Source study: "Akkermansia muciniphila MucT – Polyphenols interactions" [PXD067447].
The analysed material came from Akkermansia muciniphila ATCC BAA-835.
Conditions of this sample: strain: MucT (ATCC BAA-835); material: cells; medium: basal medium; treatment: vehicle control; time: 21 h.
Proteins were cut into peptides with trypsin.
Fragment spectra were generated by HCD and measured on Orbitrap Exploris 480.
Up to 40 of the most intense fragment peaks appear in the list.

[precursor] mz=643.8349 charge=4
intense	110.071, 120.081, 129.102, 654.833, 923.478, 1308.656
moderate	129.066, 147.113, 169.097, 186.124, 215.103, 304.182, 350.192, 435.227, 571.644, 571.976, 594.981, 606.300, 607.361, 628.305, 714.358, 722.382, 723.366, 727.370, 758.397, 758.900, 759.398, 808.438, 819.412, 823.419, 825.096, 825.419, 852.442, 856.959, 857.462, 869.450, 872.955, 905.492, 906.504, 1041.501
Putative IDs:
- VDGKNNVTVTVHPAVGDFDGFQKK - 0.99
PTMs: none
Elemental formula: C114H178N32O36
Monoisotopic mass: 2571.3082 Da
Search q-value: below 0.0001
Source protein: Glycoside hydrolase family 31 (Amuc_1008, B2UQU9)
Location: 729-752
Species: Akkermansia muciniphila
Neutral mass: 2571.310 Da
Order taken from the database: V1-D2, G3-N6, T10-V11, A14-V15, G16-D17, G20-K23
Peak labels: {"129.10": "y1-18", "120.08": "imm F", "110.07": "imm H", "923.48": "y17^2+", "654.83": "y12^2+", "1308.66": "y12", "607.36": "y5", "628.31": "b6", "723.37": "y13^2+", "722.38": "y6", "435.23": "y7^2+", "823.42": "y15^2+", "872.96": "y16^2+", "1041.50": "y9", "169.10": "internal PA", "852.44": "b17^2+", "304.18": "y5^2+", "606.30": "y11^2+", "186.12": "internal GK", "147.11": "y1", "215.10": "b2", "727.37": "b7", "869.45": "y7", "714.36": "y13-18^2+"}